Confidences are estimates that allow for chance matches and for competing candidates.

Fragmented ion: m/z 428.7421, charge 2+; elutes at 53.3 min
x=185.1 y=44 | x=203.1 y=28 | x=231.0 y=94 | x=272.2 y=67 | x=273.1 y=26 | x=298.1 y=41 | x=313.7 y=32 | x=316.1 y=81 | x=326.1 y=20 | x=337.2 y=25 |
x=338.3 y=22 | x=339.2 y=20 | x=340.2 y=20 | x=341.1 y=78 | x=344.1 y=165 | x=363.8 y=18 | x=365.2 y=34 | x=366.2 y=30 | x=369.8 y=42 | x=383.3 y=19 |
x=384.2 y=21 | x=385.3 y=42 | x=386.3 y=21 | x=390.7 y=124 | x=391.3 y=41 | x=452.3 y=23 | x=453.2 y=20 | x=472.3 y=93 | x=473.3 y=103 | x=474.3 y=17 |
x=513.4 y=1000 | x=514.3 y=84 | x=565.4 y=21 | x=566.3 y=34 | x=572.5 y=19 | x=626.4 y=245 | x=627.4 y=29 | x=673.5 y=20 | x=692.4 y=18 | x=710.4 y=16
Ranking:
1. DDIPGIVK | 0.90
Formula: C38H65N9O13 | Calculated monoisotopic mass: 855.4702 Da | Matched intensity: 62% | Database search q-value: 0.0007 | Protein: Large ribosomal subunit protein uL2 (rplB, Q601L2) | Location: 73-80 | Measured neutral mass: 855.470 Da | Order taken from the database: P4-V7
Peak identities: 203.1 = a2, 231.0 = b2, 313.7 = y6^2, 316.1 = a3, 326.1 = b3-H2O, 344.1 = b3, 513.4 = y5, 514.3 = y5 M+1, 626.4 = y6, 627.4 = y6 M+1, 710.4 = b7

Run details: Organisms in this study: Mesomycoplasma hyopneumoniae 232 and Mycoplasma feriruminatoris. Recorded for this sample: strain: 232; material: cells; medium: Hayflick medium without glucose with 0.5% sodium pyruvate; time: 48 h growth. The protease used was trypsin. Fragmentation was carried out by CID, with LTQ Orbitrap Velos as the instrument. Low-resolution MS/MS; allow 0.5 m/z on fragment masses.